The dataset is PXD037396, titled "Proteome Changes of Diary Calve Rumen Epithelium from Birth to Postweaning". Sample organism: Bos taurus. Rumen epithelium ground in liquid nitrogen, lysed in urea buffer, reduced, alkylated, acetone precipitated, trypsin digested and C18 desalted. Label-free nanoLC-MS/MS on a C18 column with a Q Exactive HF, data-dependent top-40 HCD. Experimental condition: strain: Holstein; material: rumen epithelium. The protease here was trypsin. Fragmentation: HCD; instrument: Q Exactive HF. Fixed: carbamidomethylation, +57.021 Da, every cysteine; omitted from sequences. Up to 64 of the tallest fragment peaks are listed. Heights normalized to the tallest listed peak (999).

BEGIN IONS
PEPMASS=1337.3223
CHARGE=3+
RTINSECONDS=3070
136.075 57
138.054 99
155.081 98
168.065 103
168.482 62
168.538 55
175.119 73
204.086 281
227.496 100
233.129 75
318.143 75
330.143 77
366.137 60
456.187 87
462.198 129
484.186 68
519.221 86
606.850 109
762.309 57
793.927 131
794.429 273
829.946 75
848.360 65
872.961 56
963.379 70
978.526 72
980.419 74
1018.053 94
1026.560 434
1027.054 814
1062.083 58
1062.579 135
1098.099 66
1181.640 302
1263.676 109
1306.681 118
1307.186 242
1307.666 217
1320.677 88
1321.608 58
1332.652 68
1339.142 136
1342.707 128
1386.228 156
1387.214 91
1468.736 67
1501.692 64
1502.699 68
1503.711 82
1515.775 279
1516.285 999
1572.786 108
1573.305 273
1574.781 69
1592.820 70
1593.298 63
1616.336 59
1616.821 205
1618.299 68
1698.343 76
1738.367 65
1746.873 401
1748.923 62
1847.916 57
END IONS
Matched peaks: 1027.054 (y18++ isotope) | 1026.560 (y18++) | 1181.640 (y22++) | 1515.775 (y28++) | 1307.186 (y24++ isotope) | 1062.579 (y19++ isotope) | 793.927 (y13++) | 462.198 (internal-PYSN) | 1306.681 (y24++) | 606.850 (y10++) | 1572.786 (y29++) | 155.081 (b2) | 1018.053 (y18-NH3++) | 519.221 (b5) | 318.143 (b3) | 980.419 (b9) | 175.119 (y1) | 963.379 (b9-NH3) | 848.360 (b8-H2O) | 1616.336 (y30++) | 1062.083 (y19++) | 136.075 (imm. Y) | 762.309 (b7-NH3) | 872.961 (y15++)
Potential peptides:
1. GPYSNPYSNPYSASYPAAAPPLSAPNYPTISRPLICR, 90%
PTMs: only the fixed ones; Elemental formula: C182H269N47O54S; Calculated monoisotopic mass: 4008.9469 Da; Precursor error: -0.4 ppm; Backbone bonds with an ion: 14 of 36; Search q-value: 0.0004; Protein: Fibulin-5 (FBLN5, Q5EA62); Location: 78-114; Species: Bos taurus; Precursor neutral mass: 4008.945 Da; Order taken from the database: G1-P2, S4-N5, P6-Y7, P10-A13, S14-Y15, P16-A18, P20-L22, S23-A24, P25-Y27, P28-C36